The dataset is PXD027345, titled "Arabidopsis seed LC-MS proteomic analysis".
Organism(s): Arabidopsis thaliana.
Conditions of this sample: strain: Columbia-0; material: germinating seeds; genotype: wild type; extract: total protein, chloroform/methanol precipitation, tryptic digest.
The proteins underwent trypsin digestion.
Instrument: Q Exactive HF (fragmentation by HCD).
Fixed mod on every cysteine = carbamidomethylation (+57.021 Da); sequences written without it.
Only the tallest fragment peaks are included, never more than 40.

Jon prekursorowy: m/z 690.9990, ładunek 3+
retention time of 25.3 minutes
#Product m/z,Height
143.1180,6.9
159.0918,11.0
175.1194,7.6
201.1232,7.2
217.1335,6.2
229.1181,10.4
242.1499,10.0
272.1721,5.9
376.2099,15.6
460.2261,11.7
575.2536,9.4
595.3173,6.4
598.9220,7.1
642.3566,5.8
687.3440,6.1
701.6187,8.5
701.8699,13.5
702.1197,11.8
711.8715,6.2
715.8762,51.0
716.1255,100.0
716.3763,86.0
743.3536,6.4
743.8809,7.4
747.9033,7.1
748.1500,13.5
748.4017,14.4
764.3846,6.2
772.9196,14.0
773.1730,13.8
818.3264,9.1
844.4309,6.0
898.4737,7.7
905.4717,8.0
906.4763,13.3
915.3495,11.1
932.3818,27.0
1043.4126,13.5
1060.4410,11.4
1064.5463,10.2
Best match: IDLQTAQQLQNQDDNRGN
Estimated confidence: strong
PTMs: none | Calculated monoisotopic mass: 2069.9726 Da | Cleavages seen: 5 of 17 | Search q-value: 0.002 | Neutral mass: 2069.975 Da | Cleavage: one end was not made by the enzyme | Order not shown by the fragments: I1-D2, L3-L9, N11-D13, N15-N18
Peak labels: a2 201.1232, b2 229.1181, y4 460.2261, y5 575.2536, y8-NH3 915.3495, y8 932.3818, y9-NH3 1043.4126, y9 1060.4410